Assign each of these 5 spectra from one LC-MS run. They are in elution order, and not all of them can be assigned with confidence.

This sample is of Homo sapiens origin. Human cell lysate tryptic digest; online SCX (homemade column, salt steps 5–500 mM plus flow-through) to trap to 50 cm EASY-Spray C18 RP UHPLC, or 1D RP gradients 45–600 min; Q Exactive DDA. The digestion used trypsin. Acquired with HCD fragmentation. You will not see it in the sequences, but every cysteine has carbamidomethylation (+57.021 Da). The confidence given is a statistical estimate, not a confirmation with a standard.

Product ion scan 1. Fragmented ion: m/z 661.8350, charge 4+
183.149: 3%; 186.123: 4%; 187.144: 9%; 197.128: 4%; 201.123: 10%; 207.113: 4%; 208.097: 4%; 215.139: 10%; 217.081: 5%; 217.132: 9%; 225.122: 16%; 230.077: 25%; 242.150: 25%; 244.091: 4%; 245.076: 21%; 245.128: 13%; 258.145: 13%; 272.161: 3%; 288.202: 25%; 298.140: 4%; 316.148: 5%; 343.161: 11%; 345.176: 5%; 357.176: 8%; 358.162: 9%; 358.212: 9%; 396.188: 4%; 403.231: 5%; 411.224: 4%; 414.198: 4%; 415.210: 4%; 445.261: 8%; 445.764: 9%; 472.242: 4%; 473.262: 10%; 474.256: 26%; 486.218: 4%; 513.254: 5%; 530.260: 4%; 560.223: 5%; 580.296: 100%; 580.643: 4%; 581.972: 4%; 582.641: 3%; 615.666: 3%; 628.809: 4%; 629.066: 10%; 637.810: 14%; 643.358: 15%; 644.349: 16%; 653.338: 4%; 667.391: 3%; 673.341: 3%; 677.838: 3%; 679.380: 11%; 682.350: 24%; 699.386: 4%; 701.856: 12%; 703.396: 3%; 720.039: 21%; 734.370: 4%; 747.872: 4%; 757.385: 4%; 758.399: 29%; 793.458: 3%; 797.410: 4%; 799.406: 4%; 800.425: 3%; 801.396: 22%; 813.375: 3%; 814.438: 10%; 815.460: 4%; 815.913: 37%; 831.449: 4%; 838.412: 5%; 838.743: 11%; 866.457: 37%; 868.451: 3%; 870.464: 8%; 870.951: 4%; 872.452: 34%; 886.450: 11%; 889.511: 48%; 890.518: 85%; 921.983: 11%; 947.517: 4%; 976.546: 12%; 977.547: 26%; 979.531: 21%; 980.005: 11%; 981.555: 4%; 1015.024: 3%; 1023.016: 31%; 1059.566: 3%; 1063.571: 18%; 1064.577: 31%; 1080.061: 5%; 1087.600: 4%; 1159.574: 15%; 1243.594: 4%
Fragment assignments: 699.386 [y6], 474.256 [y8^2], 1159.574 [y10], 580.296 [y10^2], 637.810 [y11^2], 701.856 [y12^2], 758.399 [y13^2], 815.913 [y14^2], 872.452 [y15^2], 581.972 [y15^3], 921.983 [y16^2], 653.338 [y17^3], 1023.016 [y18^2], 682.350 [y18^3], 720.039 [y19^3], 801.396 [y21^3], 242.150 [b2], 357.176 [b3], 486.218 [b4], 628.809 [y11-H2O^2], 225.122 [b2-NH3], 734.370 [b13-NH3^2], 298.140 [int(LSD-H2O)], 316.148 [int(LSD)], 358.162 [int(DEL)], 472.242 [int(DIKD)]
ID: LQDELSDVIDIKDPDFTPAAERR with an M+1 precursor (90%)
Elemental formula: C114H183N31O41 | Backbone bonds with an ion: 14 of 22 | Measured neutral mass: 2643.311 Da (M+1 peak)

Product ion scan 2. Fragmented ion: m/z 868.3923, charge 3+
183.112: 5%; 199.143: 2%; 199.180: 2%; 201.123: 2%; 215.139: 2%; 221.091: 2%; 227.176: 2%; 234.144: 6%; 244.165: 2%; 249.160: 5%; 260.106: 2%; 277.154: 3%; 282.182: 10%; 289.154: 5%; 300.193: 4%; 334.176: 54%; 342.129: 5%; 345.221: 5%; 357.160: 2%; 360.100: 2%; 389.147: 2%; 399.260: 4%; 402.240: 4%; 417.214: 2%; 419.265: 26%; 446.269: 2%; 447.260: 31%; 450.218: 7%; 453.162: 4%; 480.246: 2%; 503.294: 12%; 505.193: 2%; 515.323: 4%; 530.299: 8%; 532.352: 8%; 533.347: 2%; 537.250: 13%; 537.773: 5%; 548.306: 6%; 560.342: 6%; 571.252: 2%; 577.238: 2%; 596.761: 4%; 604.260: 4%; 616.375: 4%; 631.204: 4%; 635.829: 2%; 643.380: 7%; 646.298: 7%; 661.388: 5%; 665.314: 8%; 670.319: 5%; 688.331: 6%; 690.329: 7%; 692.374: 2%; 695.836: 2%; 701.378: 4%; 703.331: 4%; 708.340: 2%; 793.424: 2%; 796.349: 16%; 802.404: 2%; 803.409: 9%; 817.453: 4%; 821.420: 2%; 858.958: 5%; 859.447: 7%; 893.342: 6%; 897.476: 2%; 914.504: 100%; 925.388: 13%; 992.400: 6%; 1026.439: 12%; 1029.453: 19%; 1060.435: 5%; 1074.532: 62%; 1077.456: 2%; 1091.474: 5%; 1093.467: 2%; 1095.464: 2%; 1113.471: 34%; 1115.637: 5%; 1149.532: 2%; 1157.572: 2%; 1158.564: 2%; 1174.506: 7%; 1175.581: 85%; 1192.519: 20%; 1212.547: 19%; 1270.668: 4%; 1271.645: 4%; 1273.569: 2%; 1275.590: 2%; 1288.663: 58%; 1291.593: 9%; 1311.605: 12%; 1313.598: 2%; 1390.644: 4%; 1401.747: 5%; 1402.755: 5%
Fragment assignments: 234.144 [y2], 450.218 [y4], 537.250 [y5], 665.314 [y6], 796.349 [y7], 925.388 [y8], 1026.439 [y9], 1113.471 [y10], 1212.547 [y11], 1311.605 [y12], 201.123 [b2], 300.193 [b3], 399.260 [b4], 688.331 [b6], 1029.453 [b9], 1192.519 [b10], 1291.593 [b11], 1390.644 [b12], 1095.464 [y10-H2O], 1093.467 [y19-H2O^2], 183.112 [b2-H2O], 282.182 [b3-H2O], 670.319 [b6-H2O], 1174.506 [b10-H2O], 1273.569 [b11-H2O], 342.129 [int(PED)], 389.147 [int(VCE)], 505.193 [int(PEDY)], 604.260 [int(PEDYV)], 703.331 [int(PEDYVV)]
ID: VTVVCEPEDYVVVSTEMQSSESK with an M+1 precursor (90%)
Elemental formula: C109H176N26O43S2 | Backbone bonds with an ion: 16 of 22 | Measured neutral mass: 2602.155 Da (M+1 peak)

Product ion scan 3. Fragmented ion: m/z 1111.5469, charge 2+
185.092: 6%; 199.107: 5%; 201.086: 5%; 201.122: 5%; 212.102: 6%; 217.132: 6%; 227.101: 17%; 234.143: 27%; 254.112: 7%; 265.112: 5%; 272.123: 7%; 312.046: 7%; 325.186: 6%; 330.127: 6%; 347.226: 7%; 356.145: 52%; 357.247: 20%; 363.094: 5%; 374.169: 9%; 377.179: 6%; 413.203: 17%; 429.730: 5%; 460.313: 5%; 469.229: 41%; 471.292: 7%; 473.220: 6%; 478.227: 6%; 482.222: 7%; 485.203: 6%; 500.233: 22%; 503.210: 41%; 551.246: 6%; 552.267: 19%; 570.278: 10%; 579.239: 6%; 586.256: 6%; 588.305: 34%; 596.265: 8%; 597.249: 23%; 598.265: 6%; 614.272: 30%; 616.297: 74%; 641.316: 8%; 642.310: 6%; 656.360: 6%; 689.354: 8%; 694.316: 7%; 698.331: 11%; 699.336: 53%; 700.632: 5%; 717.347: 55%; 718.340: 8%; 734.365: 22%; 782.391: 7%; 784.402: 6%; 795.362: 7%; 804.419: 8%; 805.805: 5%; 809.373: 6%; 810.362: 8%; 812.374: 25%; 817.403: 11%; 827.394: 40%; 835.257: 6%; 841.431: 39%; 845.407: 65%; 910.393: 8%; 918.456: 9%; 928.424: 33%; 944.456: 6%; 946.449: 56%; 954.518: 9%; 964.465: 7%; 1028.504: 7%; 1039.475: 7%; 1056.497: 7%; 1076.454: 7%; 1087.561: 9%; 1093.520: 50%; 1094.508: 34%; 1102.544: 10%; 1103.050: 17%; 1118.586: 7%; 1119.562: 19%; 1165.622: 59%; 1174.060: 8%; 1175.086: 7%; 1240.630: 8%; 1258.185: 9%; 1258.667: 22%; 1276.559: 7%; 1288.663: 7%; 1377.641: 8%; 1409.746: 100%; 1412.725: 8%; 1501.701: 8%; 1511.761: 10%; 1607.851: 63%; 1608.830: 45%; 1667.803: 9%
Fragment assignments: 357.247 [y3], 471.292 [y4], 841.431 [y8], 954.518 [y9], 1165.622 [y11], 1409.746 [y13], 1607.851 [y15], 804.419 [y15^2], 185.092 [b2], 272.123 [b3], 500.233 [b5], 614.272 [b6], 812.374 [b8], 1056.497 [b10], 254.112 [b3-H2O], 482.222 [b5-H2O], 596.265 [b6-H2O], 597.249 [b6-NH3], 694.316 [b7-NH3], 795.362 [b8-NH3], 1039.475 [b10-NH3], 1028.504 [a10], 1102.544 [precursor-NH3^2], 325.186 [int(PNL)], 413.203 [int(PSLD)], 1103.050 [precursor-NH3^2+i]
ID: SPSLDNPTPFPNLGPSENPLK with an M+1 precursor (90%)
Elemental formula: C99H153N25O33 | Backbone bonds with an ion: 10 of 20 | Measured neutral mass: 2221.079 Da (M+1 peak)

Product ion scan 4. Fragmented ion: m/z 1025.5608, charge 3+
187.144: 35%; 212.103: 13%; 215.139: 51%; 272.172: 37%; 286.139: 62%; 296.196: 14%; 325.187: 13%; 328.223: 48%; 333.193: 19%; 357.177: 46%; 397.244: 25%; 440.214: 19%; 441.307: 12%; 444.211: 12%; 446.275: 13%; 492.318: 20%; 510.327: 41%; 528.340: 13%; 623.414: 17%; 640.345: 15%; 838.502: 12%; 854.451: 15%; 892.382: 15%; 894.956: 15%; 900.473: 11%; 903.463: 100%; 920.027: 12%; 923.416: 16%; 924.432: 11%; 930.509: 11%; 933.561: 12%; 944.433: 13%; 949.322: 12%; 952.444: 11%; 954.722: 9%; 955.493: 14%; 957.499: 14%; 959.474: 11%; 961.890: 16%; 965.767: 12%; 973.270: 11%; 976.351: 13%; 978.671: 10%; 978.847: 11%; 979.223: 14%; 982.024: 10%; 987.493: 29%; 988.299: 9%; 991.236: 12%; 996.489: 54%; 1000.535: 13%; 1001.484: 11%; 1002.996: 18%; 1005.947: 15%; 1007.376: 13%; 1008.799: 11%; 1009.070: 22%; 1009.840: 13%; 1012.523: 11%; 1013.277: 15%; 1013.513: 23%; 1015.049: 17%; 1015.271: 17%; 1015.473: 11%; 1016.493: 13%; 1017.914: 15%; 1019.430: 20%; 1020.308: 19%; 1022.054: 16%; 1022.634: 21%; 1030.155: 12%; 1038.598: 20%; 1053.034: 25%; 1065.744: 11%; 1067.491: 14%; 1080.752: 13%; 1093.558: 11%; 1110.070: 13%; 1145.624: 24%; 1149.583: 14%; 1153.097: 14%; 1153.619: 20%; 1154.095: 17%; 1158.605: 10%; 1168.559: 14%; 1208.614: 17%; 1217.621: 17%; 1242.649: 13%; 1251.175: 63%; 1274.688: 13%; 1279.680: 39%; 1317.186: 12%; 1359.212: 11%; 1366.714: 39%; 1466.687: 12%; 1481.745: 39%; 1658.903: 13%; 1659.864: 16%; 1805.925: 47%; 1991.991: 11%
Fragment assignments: 333.193 [y2], 446.275 [y3], 854.451 [y7], 955.493 [y8], 1279.680 [y11], 640.345 [y11^2], 1366.714 [y12], 1481.745 [y13], 1805.925 [y16], 903.463 [y16^2], 1991.991 [y18], 996.489 [y18^2], 1053.034 [y19^2], 1153.097 [y21^2], 1317.186 [y24^2], 215.139 [b2], 328.223 [b3], 441.307 [b4], 528.340 [b5], 894.956 [y16-NH3^2], 959.474 [y17-NH3^2], 987.493 [y18-H2O^2], 1208.614 [y22-NH3^2], 510.327 [b5-H2O], 623.414 [b6-H2O], 838.502 [b8-H2O], 187.144 [a2], 325.187 [int(PNI)], 440.214 [int(PNID)]
ID: TILLSIQSLLGEPNIDSPLNTHAAELWK with an M+1 precursor (90%)
Elemental formula: C139H225N35O43 | Backbone bonds with an ion: 15 of 27 | Measured neutral mass: 3073.661 Da (M+1 peak)

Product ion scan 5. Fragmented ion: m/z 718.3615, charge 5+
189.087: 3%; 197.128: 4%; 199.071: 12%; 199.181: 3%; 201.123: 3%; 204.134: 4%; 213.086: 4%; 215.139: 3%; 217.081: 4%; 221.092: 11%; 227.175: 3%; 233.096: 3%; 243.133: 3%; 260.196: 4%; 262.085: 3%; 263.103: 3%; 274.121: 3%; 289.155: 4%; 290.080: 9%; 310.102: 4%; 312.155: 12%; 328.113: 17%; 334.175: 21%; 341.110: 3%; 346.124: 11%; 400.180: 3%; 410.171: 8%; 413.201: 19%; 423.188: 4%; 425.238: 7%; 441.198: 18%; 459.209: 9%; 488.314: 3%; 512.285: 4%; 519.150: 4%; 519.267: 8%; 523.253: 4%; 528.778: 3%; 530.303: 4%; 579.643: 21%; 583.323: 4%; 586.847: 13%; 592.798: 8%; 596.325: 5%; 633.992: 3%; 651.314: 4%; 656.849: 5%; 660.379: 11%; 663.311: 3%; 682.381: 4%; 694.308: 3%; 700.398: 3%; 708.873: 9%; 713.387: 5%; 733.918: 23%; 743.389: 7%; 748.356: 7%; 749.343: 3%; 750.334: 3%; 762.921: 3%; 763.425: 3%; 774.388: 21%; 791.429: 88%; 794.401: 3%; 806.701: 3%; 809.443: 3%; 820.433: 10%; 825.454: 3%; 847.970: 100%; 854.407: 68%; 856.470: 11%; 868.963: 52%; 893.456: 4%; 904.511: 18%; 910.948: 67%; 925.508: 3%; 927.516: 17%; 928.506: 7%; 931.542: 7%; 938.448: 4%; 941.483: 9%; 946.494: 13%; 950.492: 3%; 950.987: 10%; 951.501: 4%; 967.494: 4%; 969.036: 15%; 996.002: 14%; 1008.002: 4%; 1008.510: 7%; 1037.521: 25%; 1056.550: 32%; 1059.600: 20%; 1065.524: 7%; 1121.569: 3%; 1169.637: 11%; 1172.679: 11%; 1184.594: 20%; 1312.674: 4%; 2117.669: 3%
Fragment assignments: 512.285 [y4], 583.323 [y5], 825.454 [y7], 1037.521 [y9], 519.267 [y9^2], 1184.594 [y10], 592.798 [y10^2], 1312.674 [y11], 656.849 [y11^2], 713.387 [y12^2], 762.921 [y13^2], 820.433 [y14^2], 868.963 [y15^2], 579.643 [y15^3], 950.492 [y16^2], 633.992 [y16^3], 1008.002 [y17^2], 806.701 [y20^3], 233.096 [b2], 596.325 [b5], 743.389 [b6], 856.470 [b7], 927.516 [b8], 1056.550 [b9], 528.778 [b9^2], 1169.637 [b10], 941.483 [y16-H2O^2], 312.155 [int(PDV)], 425.238 [int(PDVL)], 519.150 [int(CEND)], 663.311 [int(PDELAH)], 700.398 [int(PDVLKF)], 763.425 [y13^2+i], 950.987 [y16^2+i], 1008.510 [y17^2+i]
ID: MTLLHFLAELCENDYPDVLKFPDELAHVEK with an M+1 precursor (45%); or MTLLHFLAELCEN[Deamidated]DYPDVLKFPDELAHVEK (40%)
The 1 Da shift has two readings: isotope or deamidation.
Measured neutral mass: 3586.771 Da (M+1 peak)